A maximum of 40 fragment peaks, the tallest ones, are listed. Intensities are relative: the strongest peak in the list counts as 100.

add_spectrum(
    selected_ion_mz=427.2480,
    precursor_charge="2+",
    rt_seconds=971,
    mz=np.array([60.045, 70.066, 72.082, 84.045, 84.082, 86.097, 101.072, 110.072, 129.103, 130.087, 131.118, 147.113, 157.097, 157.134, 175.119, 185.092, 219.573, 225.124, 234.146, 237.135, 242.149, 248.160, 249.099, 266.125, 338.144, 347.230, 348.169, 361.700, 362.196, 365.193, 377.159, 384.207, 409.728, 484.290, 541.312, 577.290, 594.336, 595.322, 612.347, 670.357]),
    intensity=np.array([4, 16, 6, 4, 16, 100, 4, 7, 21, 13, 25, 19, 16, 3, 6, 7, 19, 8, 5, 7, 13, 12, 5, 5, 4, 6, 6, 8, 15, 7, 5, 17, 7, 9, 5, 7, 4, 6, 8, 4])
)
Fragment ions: 147.113 y1, 248.160 y2, 347.230 y3, 484.290 y4, 612.347 y5, 242.149 b2, 129.103 y1-H2O, 130.087 y1-NH3, 594.336 y5-H2O, 595.322 y5-NH3, 361.700 y6-H2O++, 362.196 y6-NH3++, 225.124 b2-NH3, 237.135 internal HV, 266.125 internal QH, 365.193 internal QHV, 72.082 imm(V), 84.045 imm(Q-NH3), 84.082 imm(K-NH3), 86.097 imm(L/I), 101.072 imm(Q), 110.072 imm(H)
Plausible peptides:
1. LQQHVTK (confident)
Elemental formula: C37H64N12O11
Monoisotopic mass: 852.4818 Da
Precursor mass error: -0.4 ppm
Share of listed intensity explained: 65%
Bond coverage: 5 of 6
Taxon: Drosophila melanogaster
Measured neutral mass: 852.481 Da
Order taken from the database: L1-Q2

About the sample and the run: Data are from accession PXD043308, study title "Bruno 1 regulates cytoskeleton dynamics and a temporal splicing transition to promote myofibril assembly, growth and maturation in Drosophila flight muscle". Sampled organism(s): Drosophila melanogaster. Digestion was done with trypsin. The mass spectrometer used was Q Exactive HF, with HCD as the fragmentation method.